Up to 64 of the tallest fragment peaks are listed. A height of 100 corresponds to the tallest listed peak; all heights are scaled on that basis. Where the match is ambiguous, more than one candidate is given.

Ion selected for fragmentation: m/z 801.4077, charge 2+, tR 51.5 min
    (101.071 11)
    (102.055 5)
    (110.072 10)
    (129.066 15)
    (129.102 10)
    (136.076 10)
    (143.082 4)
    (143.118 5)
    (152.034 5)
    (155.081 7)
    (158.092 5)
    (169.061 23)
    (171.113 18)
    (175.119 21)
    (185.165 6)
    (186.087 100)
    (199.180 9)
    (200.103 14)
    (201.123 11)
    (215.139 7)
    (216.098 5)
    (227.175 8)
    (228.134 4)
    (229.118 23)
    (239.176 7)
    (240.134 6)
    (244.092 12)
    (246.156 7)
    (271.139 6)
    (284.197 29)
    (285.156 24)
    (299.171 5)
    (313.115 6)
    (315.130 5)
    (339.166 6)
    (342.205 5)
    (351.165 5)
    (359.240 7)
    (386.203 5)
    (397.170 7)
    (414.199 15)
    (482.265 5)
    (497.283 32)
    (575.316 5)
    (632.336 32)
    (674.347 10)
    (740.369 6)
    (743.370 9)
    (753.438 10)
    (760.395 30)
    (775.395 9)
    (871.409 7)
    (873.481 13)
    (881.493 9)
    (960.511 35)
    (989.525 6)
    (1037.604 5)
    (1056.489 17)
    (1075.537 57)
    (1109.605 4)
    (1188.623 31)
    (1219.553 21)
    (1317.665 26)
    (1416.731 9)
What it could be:
#1 GQVEIDSLQGSELAR, 0.99
PTMs: none | Chemical formula: C66H112N20O26 | Theoretical neutral mass: 1600.8057 Da | Matched intensity: 60% | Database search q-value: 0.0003 | Protein: LD44824p (vlc, Q7K1T1) | Position in protein: 245-259 | Taxon: Drosophila melanogaster | Order taken from the database: G1-Q2, S11-E12
Ions assigned:
    (101.071 11) [imm. Q]
    (102.055 5) [imm. E]
    (110.072 10) [none]
    (129.066 15) [none]
    (129.102 10) [none]
    (136.076 10) [none]
    (143.082 4) [none]
    (143.118 5) [none]
    (152.034 5) [none]
    (155.081 7) [none]
    (158.092 5) [a2]
    (169.061 23) [b2-17]
    (171.113 18) [none]
    (175.119 21) [y1]
    (185.165 6) [none]
    (186.087 100) [b2]
    (199.180 9) [none]
    (200.103 14) [none]
    (201.123 11) [SL internal]
    (215.139 7) [none]
    (216.098 5) [none]
    (227.175 8) [none]
    (228.134 4) [QV internal]
    (229.118 23) [VE internal]
    (239.176 7) [none]
    (240.134 6) [none]
    (244.092 12) [none]
    (246.156 7) [y2]
    (271.139 6) [none]
    (284.197 29) [none]
    (285.156 24) [b3]
    (299.171 5) [LQG internal]
    (313.115 6) [none]
    (315.130 5) [none]
    (339.166 6) [none]
    (342.205 5) [VEI internal]
    (351.165 5) [none]
    (359.240 7) [y3]
    (386.203 5) [a4]
    (397.170 7) [b4-17]
    (414.199 15) [b4]
    (482.265 5) [none]
    (497.283 32) [none]
    (575.316 5) [y5]
    (632.336 32) [y6]
    (674.347 10) [none]
    (740.369 6) [none]
    (743.370 9) [y7-17]
    (753.438 10) [none]
    (760.395 30) [y7]
    (775.395 9) [none]
    (871.409 7) [none]
    (873.481 13) [y8]
    (881.493 9) [none]
    (960.511 35) [y9]
    (989.525 6) [none]
    (1037.604 5) [none]
    (1056.489 17) [none]
    (1075.537 57) [y10]
    (1109.605 4) [none]
    (1188.623 31) [y11]
    (1219.553 21) [none]
    (1317.665 26) [y12]
    (1416.731 9) [y13]

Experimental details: Organism of origin: Drosophila melanogaster. Protease used: trypsin. Data were collected with HCD fragmentation on Q Exactive.